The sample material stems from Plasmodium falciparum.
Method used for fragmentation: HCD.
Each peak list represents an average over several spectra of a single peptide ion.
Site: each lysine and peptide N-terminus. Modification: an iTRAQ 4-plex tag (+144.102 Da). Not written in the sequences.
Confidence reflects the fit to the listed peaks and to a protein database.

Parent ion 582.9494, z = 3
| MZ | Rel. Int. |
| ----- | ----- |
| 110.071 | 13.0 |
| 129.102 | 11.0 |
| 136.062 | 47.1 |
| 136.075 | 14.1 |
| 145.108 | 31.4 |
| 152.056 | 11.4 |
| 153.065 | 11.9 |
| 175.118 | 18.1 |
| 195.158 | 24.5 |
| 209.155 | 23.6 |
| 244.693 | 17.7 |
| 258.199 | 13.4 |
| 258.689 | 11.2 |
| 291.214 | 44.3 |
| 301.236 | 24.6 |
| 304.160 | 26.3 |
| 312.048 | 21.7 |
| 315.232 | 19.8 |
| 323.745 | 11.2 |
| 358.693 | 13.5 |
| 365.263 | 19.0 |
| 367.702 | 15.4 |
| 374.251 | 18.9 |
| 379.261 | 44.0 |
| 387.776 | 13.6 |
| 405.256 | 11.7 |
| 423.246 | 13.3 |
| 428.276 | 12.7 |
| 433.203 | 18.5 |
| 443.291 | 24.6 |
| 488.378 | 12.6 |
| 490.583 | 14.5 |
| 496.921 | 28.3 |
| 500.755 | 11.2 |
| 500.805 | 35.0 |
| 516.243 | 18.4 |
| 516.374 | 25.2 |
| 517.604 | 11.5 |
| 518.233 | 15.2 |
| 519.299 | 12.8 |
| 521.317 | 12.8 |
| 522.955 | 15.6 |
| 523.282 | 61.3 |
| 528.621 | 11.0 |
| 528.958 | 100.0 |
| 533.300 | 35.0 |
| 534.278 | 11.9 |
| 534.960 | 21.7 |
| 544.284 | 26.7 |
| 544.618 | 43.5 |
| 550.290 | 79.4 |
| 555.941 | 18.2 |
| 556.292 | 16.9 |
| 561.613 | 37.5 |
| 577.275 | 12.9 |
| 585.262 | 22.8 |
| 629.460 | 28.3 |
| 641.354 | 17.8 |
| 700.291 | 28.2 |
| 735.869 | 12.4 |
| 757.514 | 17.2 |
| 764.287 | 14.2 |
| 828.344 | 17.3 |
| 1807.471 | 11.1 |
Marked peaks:
m/z 145.108: intact tag
m/z 175.118: y1
m/z 209.155: b1++
m/z 258.689: b2++
m/z 304.160: y2
m/z 315.232: b3++
m/z 379.261: b4++
m/z 433.203: y3
m/z 443.291: b5++
m/z 488.378: a2
m/z 500.805: b6++
m/z 516.243: y4-CH4SO
m/z 516.374: b2
m/z 550.290: parent-H3PO4+++
m/z 561.613: parent-CH4SO+++
m/z 577.275: parent-NH3+++
m/z 629.460: b3
m/z 757.514: b4
m/z 764.287: y6-H3PO4
Putative peptide: KVLQQDS(ph)M(ox)EER
Probability correct: 99%
Other possibilities: none found
Modified residues: phosphorylation on S7 and oxidation on M8
Elemental formula: C63[13C]6H120N19[15N]2O27PS
Calculated mass: 1745.8263 Da
Matched intensity: 34%
Cleavages seen: 9 of 10